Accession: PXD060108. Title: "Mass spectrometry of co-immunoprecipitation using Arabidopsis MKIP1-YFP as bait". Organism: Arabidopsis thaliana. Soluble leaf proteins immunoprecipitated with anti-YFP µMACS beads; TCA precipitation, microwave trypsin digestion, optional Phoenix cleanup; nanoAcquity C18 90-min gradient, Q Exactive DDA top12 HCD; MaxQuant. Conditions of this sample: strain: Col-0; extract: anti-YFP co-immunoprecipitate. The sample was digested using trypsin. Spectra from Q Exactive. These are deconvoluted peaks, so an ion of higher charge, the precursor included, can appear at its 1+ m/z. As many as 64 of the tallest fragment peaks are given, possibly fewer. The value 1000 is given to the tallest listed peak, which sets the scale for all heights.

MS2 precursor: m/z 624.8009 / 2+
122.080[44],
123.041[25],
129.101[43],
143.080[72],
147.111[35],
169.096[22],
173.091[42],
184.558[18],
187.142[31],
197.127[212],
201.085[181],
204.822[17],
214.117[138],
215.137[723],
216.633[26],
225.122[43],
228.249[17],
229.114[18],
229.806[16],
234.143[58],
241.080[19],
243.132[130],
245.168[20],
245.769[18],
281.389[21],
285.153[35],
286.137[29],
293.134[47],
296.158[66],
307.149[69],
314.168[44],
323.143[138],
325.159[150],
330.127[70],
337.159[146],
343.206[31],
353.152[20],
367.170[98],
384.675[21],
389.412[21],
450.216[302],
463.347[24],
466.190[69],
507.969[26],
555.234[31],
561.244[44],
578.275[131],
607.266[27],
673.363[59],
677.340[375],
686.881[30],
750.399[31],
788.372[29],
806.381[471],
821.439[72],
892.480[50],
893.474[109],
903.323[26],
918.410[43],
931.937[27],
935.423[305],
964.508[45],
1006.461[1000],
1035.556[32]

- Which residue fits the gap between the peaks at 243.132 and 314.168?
  Measured gap 71.036 versus residue mass 71.037: a match to alanine (A).

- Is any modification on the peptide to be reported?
  No modifications to list.

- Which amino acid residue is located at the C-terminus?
  Lysine [K].

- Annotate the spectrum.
  y1 147.111, y2 234.143, y4 450.216, y5 578.275, y6 677.340, y7 806.381, y8 935.423, y9 1006.461, b2 243.132, b3 314.168, y1-H2O 129.101, y5-NH3 561.244, y7-H2O 788.372, b2-H2O 225.122, b3-H2O 296.158, a2 215.137, internal AE-CO 173.091, internal AE 201.085, internal EV 229.114, internal AEE 330.127

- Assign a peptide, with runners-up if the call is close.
  EIAEEVQSESK 99%